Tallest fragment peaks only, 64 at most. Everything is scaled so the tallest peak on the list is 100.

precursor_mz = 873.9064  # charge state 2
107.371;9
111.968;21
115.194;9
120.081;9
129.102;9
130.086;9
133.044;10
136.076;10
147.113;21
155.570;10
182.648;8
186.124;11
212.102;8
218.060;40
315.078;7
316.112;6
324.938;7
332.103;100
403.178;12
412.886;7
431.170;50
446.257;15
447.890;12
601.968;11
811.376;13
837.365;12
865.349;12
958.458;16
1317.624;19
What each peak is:
mz,ion
332.103,b3
431.170,b4
218.060,b2
147.113,y1
958.458,y8
446.257,y4
811.376,y7
403.178,a4
136.076,Y immonium
133.044,a1
129.102,y1-H2O
130.086,y1-NH3
120.081,F immonium
315.078,b3-NH3
316.112,DEA internal
Interpretation: C[+57.0215]GNVLSSAFSYDEAVK (confidence 90%)
Mods: carbamidomethylation on C1; Elemental formula: C75H115N19O27S; Calculated monoisotopic mass: 1745.7931 Da; Error: +3.0 ppm; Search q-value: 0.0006; From protein: CarB (TPE_2487, S6A950); Location: 439-454; Neutral mass: 1745.798 Da

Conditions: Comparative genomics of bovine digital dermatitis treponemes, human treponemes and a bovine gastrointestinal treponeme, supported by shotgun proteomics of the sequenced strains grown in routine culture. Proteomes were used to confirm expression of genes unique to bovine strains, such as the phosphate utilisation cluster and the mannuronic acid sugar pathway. Conditions of this sample: organism: Treponema pedis; material: cell pellet. Proteins were cut into peptides with trypsin. Mass spectrometer: Q Exactive.